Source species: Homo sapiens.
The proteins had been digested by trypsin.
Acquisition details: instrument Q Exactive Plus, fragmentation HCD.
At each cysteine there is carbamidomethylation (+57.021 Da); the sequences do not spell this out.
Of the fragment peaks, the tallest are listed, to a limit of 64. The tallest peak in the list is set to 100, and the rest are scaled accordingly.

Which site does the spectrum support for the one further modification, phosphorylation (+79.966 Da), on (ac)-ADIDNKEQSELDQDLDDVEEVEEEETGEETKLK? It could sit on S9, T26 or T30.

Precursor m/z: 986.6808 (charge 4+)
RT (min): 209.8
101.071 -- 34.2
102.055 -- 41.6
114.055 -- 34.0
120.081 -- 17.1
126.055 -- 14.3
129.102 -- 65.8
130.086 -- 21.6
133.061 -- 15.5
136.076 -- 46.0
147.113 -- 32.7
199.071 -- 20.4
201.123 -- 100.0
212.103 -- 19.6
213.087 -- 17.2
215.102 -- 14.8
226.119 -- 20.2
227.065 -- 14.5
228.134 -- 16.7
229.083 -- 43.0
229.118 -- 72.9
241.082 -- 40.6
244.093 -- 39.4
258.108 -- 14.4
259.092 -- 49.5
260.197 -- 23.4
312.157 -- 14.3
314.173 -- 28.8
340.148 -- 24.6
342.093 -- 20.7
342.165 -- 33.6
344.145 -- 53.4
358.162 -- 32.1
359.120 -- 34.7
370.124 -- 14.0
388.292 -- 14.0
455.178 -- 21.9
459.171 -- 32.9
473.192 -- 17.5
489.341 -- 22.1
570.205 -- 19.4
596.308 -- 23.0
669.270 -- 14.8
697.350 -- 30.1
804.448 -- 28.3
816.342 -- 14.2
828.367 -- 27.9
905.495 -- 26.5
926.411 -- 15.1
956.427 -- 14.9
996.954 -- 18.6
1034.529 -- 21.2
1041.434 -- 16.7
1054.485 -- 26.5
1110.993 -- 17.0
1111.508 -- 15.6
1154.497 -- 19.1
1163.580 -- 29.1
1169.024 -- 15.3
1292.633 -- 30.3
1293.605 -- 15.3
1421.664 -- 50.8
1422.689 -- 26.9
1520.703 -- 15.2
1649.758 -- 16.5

y10 at 1163.580, y11 at 1292.633 and y12 at 1421.664: consistent with S9, not with T26. Agreement with y10 at 1163.580, y11 at 1292.633 and y12 at 1421.664 is found for S9 but not for T30. Answer: S9 ((ac)-ADIDNKEQS(ph)ELDQDLDDVEEVEEEETGEETKLK).

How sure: 0.99
Labelled peaks: 147.113: y1, 260.197: y2, 388.292: y3, 489.341: y4, 804.448: y7, 905.495: y8, 1034.529: y9, 1163.580: y10, 1292.633: y11, 1421.664: y12, 1649.758: y14, 996.954: y17(2+), 1054.485: y18(2+), 114.055: b1, 229.083: b2, 342.165: b3, 828.367: b7, 956.427: b8, 129.102: y1-H2O, 130.086: y1-NH3, 1154.497: b10-H3PO4, 314.173: a3, 340.148: internal ELD-H2O, 344.145: internal DID, 358.162: internal ELD, 359.120: internal DQD, 459.171: internal DLDD, 473.192: internal DVEE, 101.071: Imm-Q, 102.055: Imm-E